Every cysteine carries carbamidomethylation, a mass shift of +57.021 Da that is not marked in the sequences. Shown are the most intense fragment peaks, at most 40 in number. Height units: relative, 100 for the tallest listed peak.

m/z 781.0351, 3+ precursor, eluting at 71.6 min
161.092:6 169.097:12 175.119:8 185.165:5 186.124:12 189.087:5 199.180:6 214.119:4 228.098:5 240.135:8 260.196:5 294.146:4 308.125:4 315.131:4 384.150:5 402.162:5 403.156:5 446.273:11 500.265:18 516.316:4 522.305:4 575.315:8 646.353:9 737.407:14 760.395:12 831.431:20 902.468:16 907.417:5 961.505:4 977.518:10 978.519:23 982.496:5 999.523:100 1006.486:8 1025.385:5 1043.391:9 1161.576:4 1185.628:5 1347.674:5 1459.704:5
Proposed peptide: SGYTGEDGFEISVPAANAESLAR (almost certain, 99%)
Mods: none
Elemental formula: C100H153N27O38
Explained intensity: 64%
Bond coverage: 11 of 22
Stretches of unproven order: S1-Y3, T4-E10, S12-V13, S20-A22
Peak annotations: {"175.12": "y1 +R", "446.27": "y4 +SLA", "575.32": "y5 +E", "646.35": "y6 +A", "760.40": "y7 +N", "831.43": "y8 +A", "902.47": "y9 +A", "999.52": "y10 +P", "500.27": "y10^2+", "1185.63": "y12 +SV", "308.13": "b3 +SGY", "1043.39": "b10", "982.50": "y10-NH3", "1025.39": "b10-H2O", "169.10": "int(PA)", "240.14": "int(PAA)", "315.13": "int(NAE)", "402.16": "int(NAES)"}

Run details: Digested with trypsin. Fragmentation was carried out by HCD, with Q Exactive as the instrument.